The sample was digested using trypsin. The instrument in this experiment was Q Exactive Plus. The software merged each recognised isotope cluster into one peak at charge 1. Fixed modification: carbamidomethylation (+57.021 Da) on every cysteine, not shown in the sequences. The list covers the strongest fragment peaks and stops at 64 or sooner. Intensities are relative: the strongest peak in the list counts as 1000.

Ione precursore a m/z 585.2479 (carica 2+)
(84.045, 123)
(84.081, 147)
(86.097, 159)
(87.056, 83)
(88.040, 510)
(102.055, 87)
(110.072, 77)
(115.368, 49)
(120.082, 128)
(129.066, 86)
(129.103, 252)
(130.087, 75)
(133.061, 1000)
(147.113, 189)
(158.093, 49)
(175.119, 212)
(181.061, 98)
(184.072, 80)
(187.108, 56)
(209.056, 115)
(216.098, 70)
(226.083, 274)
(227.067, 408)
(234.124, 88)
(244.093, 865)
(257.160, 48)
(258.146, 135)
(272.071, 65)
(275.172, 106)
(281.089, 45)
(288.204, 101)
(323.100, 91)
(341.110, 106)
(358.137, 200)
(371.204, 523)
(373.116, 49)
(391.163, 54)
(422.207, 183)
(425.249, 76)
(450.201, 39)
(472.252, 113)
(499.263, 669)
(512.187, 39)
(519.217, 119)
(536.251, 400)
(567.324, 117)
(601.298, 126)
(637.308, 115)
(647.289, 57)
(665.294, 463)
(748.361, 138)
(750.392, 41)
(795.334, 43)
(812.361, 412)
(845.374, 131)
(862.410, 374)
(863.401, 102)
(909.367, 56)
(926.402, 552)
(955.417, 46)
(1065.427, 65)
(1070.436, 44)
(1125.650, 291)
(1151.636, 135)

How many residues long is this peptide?
9 amino acid residues.

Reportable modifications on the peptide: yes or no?
Yes, it bears oxidation on M7.

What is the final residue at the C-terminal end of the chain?
Lysine, written K.

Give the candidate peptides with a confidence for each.
DQNFENM[Oxidation]QK
Probability: 0.99

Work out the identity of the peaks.
* 244.093 = b2
* 926.402 = y7
* 88.040 = a1
* 665.294 = y5
* 812.361 = y6
* 227.067 = b2-NH3
* 536.251 = y4
* 862.410 = y7-CH4SO
* 226.083 = b2-H2O
* 129.103 = y1-H2O
* 358.137 = b3
* 147.113 = y1
* 422.207 = y3
* 84.081 = imm. K-NH3
* 748.361 = y6-CH4SO
* 258.146 = y2-NH3
* 120.082 = imm. F
* 601.298 = y5-CH4SO
* 84.045 = imm. E-H2O
* 519.217 = int. QNFE
* 472.252 = y4-CH4SO
* 275.172 = y2
* 341.110 = b3-NH3
* 102.055 = imm. E
* 87.056 = imm. N
* 130.087 = y1-NH3
* 216.098 = a2
* 647.289 = y5-H2O
* 391.163 = int. NFE
* 257.160 = y2-H2O
* 795.334 = y6-NH3

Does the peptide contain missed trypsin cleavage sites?
There are none.

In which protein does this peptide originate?
nitrate reductase (quinone) (narH, A0A144I235), residues 157 to 165.

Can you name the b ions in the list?
b2 and b3.